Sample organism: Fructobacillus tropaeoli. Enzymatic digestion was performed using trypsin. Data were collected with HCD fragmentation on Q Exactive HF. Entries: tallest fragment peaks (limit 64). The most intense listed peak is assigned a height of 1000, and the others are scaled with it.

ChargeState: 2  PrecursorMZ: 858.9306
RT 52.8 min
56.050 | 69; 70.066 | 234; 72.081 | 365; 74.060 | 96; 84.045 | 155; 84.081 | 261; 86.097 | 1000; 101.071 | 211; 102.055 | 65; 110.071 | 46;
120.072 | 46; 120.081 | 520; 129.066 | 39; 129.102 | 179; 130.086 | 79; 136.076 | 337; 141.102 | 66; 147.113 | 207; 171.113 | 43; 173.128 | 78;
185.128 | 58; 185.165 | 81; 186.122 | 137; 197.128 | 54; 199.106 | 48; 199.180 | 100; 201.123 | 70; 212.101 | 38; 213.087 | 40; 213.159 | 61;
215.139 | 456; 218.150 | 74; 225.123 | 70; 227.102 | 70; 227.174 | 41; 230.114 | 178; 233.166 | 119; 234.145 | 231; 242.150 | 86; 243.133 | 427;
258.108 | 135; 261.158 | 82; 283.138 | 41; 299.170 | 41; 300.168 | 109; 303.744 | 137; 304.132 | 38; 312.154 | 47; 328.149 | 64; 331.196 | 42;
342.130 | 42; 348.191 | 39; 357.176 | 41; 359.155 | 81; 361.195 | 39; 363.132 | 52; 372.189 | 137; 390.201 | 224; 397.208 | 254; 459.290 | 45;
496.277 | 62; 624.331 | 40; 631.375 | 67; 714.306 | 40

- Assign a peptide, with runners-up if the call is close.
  {"EIFLSM[Oxidation]QVEQVYSK": "99%"}

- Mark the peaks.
  147.11 y1 | 234.15 y2 | 397.21 y3 | 496.28 y4 | 624.33 y5 | 243.13 b2 | 390.20 b3 | 129.10 y1-H2O | 130.09 y1-NH3 | 225.12 b2-H2O | 372.19 b3-H2O | 102.06 a1 | 215.14 a2 | 173.13 int. LS-CO | 201.12 int. LS | 230.11 int. EQ-CO | 233.17 int. IF-CO | 258.11 int. EQ | 261.16 int. IF | 348.19 int. FLS | 357.18 int. QVE | 363.13 int. SM[Oxidation]Q | 72.08 Imm-V | 84.05 Imm-E-H2O | 84.08 Imm-K-NH3 | 86.10 Imm-L/I | 101.07 Imm-Q | 120.08 Imm-F | 136.08 Imm-Y

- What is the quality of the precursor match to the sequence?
  Error +1.5 ppm vs. calculated m/z 858.9293.